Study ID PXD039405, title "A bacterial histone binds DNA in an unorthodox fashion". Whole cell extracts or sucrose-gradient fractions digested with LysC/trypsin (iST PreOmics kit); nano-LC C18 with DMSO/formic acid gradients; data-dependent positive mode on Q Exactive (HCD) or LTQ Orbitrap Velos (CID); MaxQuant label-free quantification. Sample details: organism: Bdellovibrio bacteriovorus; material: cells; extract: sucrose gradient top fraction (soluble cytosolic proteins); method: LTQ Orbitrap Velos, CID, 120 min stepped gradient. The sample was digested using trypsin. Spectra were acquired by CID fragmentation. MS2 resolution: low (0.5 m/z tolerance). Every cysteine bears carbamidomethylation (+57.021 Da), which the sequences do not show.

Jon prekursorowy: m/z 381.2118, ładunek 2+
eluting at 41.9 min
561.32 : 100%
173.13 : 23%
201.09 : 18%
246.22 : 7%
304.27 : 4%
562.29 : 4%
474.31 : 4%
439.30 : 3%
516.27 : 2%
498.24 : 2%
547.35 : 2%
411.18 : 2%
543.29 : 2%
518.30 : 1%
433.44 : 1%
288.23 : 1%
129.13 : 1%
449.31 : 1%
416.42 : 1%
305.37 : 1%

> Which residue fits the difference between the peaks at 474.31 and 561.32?
The spacing of 87.01 matches serine (S), whose residue mass is 87.03.

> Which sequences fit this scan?
1) TVSLDAR: 95%

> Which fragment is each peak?
y2 +AR: 246.22
y4 +LD: 474.31
y5 +S: 561.32
b2 +TV: 201.09
b5 +SLD: 516.27
a2: 173.13
y5 13C: 562.29

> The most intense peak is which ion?
Ion: y5. m/z: 561.32. Corresponds to the last 5 residues (SLDAR), charge 1+.

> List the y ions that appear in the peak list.
y2, y4 and y5.

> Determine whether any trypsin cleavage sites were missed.
Missed cleavages: none.